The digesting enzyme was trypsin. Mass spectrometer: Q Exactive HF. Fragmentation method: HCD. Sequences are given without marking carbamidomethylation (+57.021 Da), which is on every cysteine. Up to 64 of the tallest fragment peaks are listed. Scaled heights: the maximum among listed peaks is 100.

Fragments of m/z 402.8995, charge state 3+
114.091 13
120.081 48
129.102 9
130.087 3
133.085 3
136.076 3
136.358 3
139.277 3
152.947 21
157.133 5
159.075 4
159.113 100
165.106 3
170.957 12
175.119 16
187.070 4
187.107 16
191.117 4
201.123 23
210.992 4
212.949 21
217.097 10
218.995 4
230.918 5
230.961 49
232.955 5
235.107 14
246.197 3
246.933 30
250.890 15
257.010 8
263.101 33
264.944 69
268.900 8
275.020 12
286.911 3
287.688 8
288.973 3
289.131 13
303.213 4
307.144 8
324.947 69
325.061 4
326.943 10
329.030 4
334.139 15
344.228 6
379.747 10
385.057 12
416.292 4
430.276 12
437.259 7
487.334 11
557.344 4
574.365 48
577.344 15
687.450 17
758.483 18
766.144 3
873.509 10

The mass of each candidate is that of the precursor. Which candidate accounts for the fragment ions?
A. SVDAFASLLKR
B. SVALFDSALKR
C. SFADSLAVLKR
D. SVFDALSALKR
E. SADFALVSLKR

D. How many b and y ions match? 6 for A, 7 for B, 4 for C, 13 for D and 4 for E.

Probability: 0.99
Ion assignments: 120.081 -> immonium F, 159.113 -> a2, 175.119 -> y1, 187.107 -> b2, 287.688 -> y5 2+, 303.213 -> y2, 334.139 -> internal-FDA, 344.228 -> y6 2+, 379.747 -> y7 2+, 416.292 -> y3, 437.259 -> y8 2+, 487.334 -> y4, 557.344 -> y5-NH3, 574.365 -> y5, 687.450 -> y6, 758.483 -> y7, 873.509 -> y8